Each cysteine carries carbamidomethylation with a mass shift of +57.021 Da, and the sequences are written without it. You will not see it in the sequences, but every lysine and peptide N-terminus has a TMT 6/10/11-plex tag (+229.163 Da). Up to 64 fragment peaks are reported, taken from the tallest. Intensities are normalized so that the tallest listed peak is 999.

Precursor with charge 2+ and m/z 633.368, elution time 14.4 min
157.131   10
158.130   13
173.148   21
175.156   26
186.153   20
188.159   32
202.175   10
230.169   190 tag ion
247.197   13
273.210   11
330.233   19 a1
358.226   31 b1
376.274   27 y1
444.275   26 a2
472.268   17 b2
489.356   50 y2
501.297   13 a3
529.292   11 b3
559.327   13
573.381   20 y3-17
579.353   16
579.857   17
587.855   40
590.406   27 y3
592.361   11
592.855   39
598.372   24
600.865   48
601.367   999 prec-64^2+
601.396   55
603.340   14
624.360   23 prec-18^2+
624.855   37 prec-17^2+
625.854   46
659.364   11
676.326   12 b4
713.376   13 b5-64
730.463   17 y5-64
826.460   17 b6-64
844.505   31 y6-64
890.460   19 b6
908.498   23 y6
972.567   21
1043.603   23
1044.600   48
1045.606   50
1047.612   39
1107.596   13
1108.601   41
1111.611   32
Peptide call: QNGM(+15.99)TIK
Estimated probability: 0.90
Other candidates: none
Mods: oxidation on M4; Calculated mass: 1264.7215 Da; Bond coverage: 6 of 6; Protein: Large ribosomal subunit protein uL14c (rpl14, A0A0S2ICW7)

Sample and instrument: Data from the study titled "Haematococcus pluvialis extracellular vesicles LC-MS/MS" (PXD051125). Recorded for this sample: organism: Haematococcus pluvialis; material: extracellular vesicles from culture medium; treatment: high light (350 µmol/m2/s) and sodium acetate (45 mM) stress; extract: exosome protein extraction kit, tryptic peptides; method: TMT labelling, HPLC fractionation, LC-MS/MS. Digestion: trypsin.